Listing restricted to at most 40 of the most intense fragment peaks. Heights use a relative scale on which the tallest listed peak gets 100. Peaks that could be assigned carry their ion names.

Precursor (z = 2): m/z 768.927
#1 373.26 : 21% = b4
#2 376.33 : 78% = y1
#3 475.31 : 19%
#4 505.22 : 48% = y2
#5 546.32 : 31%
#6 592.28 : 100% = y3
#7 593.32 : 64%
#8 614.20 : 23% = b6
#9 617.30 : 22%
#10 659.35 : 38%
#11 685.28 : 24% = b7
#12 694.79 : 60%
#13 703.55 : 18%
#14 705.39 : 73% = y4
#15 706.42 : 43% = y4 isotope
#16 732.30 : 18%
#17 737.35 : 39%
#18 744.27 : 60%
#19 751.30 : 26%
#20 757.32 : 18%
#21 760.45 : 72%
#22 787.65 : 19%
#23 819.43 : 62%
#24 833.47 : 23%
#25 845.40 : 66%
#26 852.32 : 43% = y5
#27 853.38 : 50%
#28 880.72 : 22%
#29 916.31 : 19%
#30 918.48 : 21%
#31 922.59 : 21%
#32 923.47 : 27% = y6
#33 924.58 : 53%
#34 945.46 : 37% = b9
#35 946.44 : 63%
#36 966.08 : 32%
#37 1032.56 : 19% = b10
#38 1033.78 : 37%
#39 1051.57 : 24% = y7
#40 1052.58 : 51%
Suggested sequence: TAEAIQAFISEK[TMT6plex] (confidence 0.99)
Modifications: a TMT 6/10/11-plex tag on K12; Molecular formula: C66[13C]4H114N15[15N]O22; Calculated monoisotopic mass: 1535.8398 Da; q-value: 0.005; Neutral mass: 1535.839 Da

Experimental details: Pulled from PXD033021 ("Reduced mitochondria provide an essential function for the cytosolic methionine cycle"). The sample analysed here came from Paratrimastix pyriformis. Cleaved with trypsin. Spectra were acquired by CID fragmentation; the instrument was Orbitrap Fusion. Fragment tolerance: 0.5 m/z.